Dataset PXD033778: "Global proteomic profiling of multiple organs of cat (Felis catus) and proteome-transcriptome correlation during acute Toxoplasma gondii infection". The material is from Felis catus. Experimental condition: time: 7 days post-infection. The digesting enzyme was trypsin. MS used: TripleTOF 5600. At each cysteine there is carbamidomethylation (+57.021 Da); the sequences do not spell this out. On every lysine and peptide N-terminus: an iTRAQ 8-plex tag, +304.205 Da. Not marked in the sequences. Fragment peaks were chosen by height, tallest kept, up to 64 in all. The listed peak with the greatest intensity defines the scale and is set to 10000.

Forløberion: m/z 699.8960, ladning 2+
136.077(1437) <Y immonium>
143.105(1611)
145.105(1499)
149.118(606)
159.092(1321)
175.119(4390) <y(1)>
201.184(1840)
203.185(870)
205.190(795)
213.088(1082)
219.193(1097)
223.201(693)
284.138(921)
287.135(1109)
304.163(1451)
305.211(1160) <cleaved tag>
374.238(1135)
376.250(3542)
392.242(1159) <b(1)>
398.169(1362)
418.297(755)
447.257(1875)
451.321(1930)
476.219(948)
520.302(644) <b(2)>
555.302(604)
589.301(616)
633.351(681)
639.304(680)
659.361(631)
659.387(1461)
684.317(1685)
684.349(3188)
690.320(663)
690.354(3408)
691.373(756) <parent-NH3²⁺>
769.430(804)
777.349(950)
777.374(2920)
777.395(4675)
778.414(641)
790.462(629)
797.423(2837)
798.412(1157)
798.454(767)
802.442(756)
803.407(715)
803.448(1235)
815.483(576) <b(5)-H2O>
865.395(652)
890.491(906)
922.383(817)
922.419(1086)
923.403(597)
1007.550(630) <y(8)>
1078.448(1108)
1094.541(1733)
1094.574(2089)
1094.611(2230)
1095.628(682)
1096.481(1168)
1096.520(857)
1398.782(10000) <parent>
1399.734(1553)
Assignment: SQLLSYIDR (fairly confident, 90%)
Modified residues: only the fixed ones
Formula: C55[13C]7H103N16[15N]O19
Calculated monoisotopic mass: 1397.7821 Da
Mass error: -3.3 ppm
Matched intensity: 22%
Bond coverage: 3 of 8
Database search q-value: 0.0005
Protein match: DNA replication licensing factor MCM7 (MCM7, A0ABI7W5K8)
Position in protein: 388-396
Protein's organism: Felis catus